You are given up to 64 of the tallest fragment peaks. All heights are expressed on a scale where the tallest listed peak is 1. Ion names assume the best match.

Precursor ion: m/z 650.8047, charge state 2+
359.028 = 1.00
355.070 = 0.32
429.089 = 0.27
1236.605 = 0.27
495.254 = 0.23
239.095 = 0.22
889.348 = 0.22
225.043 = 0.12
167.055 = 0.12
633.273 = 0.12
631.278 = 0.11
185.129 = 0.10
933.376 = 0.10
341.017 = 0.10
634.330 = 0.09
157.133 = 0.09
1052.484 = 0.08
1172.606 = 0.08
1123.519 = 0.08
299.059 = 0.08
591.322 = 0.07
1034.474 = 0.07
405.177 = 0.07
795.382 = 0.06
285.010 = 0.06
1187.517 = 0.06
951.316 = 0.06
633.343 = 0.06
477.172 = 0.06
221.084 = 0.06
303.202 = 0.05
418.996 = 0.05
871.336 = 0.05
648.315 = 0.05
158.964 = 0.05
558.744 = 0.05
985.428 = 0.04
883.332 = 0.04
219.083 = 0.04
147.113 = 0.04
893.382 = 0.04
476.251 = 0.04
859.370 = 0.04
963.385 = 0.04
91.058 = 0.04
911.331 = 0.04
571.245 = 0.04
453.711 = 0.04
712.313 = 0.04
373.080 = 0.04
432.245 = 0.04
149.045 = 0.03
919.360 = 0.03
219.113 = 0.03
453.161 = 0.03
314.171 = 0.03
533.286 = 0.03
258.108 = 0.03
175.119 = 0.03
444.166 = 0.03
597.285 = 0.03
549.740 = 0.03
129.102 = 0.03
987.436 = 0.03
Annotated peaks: y1 = 147.113, y4 = 597.285, y5 = 712.313, y7 = 987.436, y8^2+ = 558.744, y9 = 1187.517, b2 = 185.129, b3 = 314.171, y1-H2O = 129.102, y4-CH4SO = 533.286, y5-CH4SO = 648.315, y6-CH4SO = 795.382, y8-CH4SO = 1052.484, y8-H2O^2+ = 549.740, y9-CH4SO = 1123.519, a2 = 157.133
Peptide call: LAEQFDM[Oxidation]M[Oxidation]RK
Reliability: 90%
Calculated monoisotopic mass: 1299.5951 Da
Precursor mass error: -0.2 ppm
Matched intensity: 14%
Bonds covered: 6 of 9
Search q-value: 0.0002
Taxon: Nitrososphaera viennensis
Neutral mass: 1299.595 Da

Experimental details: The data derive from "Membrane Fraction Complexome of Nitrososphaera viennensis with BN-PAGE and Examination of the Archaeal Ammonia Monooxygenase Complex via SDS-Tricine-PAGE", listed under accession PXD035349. Sample source (organism): Nitrososphaera viennensis EN76. Proteins were subjected to digestion with trypsin. Instrument used: Q Exactive HF. The peak lists were processed by MaxQuant, which moves fragments of known charge to their 1+ m/z.